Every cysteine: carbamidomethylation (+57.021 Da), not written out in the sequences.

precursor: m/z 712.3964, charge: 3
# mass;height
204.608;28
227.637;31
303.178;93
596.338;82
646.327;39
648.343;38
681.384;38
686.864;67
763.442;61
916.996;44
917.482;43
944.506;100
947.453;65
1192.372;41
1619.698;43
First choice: ALRPLPDKYHGLKDVEQR, probability 90%
Modified residues: none; Monoisotopic mass: 2134.1647 Da; Precursor mass error: +1.2 ppm; Species: Bacillus atrophaeus; Observed mass: 2134.167 Da; Order not shown by the fragments: A1-D7, K8-H10, G11-L12, D14-E16, Q17-R18
Peak identities: 303.178 (y2); 646.327 (y5); 944.506 (y8); 686.864 (y11^2); 763.442 (b7); 596.338 (b10^2); 681.384 (b12^2); 916.996 (b16^2)

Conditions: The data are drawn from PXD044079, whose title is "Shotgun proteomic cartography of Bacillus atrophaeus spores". Source species: Bacillus atrophaeus ATCC 9372. Experimental condition: strain: ATCC 9372; material: spores; extract: SDS-PAGE single band, trypsin digest. The proteins were cleaved with trypsin. The peptides were measured on Q Exactive HF.